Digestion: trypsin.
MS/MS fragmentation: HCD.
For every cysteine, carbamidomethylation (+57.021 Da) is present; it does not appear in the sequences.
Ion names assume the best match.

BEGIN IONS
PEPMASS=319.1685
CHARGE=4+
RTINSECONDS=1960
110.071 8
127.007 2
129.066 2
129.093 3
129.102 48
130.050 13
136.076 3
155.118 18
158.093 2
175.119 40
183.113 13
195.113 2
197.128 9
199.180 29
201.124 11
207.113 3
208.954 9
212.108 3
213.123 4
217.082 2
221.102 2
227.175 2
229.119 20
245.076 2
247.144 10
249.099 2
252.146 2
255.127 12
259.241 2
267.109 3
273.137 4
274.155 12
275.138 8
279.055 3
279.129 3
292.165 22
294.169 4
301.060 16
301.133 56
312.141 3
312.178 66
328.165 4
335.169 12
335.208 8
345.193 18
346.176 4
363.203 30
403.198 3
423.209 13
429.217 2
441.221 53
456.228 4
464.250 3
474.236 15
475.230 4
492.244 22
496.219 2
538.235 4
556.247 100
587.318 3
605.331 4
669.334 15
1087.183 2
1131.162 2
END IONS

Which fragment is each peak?
556.247 [y_4] | 312.178 [y_2] | 441.221 [y_3] | 175.119 [y_1] | 363.203 [b_3] | 199.180 [int(LL-CO)] | 292.165 [b_2] | 492.244 [b_4] | 229.119 [int(LD)] | 345.193 [b_3-H2O] | 669.334 [y_5] | 474.236 [b_4-H2O] | 423.209 [y_3-H2O] | 335.169 [y_5++] | 274.155 [b_2-H2O] | 201.124 [int(LD-CO)] | 275.138 [b_2-NH3] | 110.071 [imm(H)] | 335.208 [a_3] | 346.176 [b_3-NH3] | 605.331 [b_5] | 294.169 [y_2-H2O] | 538.235 [y_4-H2O] | 456.228 [y_7++] | 212.108 [y_3-H2O++] | 587.318 [b_5-H2O] | 136.076 [imm(Y)] | 267.109 [int(EH)] | 464.250 [a_4] | 245.076 [int(DE)] | 249.099 [int(EH-H2O)] | 227.175 [int(LL)] | 217.082 [int(DE-CO)] | 158.093 [y_1-NH3]

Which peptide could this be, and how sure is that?
KYAELLDEHR [high]